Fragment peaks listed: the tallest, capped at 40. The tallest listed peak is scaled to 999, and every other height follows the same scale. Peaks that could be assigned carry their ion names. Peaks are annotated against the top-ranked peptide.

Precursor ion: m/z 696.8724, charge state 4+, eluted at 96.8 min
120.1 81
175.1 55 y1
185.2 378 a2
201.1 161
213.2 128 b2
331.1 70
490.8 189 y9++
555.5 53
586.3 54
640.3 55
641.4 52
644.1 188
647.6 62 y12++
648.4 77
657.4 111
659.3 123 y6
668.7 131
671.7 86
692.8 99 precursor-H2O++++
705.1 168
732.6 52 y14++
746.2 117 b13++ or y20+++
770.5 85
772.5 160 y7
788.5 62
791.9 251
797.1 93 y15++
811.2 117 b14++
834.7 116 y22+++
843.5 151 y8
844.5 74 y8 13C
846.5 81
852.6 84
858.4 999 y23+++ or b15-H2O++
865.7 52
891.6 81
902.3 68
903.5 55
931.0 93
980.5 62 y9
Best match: LVAEHRLEEDEAVELAHALTNGLVR (99%)
Mass error: +1.4 ppm; Intensity explained: 57%; Backbone bonds with an ion: 11 of 24; From protein: Uronate isomerase (uxaC, A0ABU5LM24)

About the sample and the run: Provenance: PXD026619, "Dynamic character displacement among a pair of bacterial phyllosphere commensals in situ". Species in the dataset: Rhizobium sp. Leaf68 and Sphingomonas sp. Leaf257. Proteolytic enzyme: trypsin. Fragmentation: HCD; instrument: Orbitrap Fusion. Fragment tolerance: 0.5 m/z.